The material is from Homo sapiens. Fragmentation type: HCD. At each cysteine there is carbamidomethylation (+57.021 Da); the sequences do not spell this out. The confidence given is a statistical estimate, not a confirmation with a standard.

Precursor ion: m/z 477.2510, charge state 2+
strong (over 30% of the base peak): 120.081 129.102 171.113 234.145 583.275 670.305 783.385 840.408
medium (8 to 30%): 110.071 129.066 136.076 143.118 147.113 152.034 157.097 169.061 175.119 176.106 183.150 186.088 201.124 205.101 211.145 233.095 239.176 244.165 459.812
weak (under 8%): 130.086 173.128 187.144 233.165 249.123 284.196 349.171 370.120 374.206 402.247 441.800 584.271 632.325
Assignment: IGLSSFDSK
Probability correct: 99%
Chemical formula: C42H68N10O15; Calculated mass: 952.4866 Da; Mass error: +0.9 ppm; Cleavages seen: 7 of 8; From protein: Tubby-related protein 3 (TULP3, O75386); Protein's organism: Homo sapiens; Precursor neutral mass: 952.487 Da; Order not shown by the fragments: S5-F6
Peak annotations: 147.113 y1, 234.145 y2, 349.171 y3, 583.275 y5, 670.305 y6, 783.385 y7, 840.408 y8, 171.113 b2, 284.196 b3, 129.102 y1-H2O, 130.086 y1-NH3, 143.118 a2, 173.128 int LS-CO, 201.124 int LS, 120.081 imm F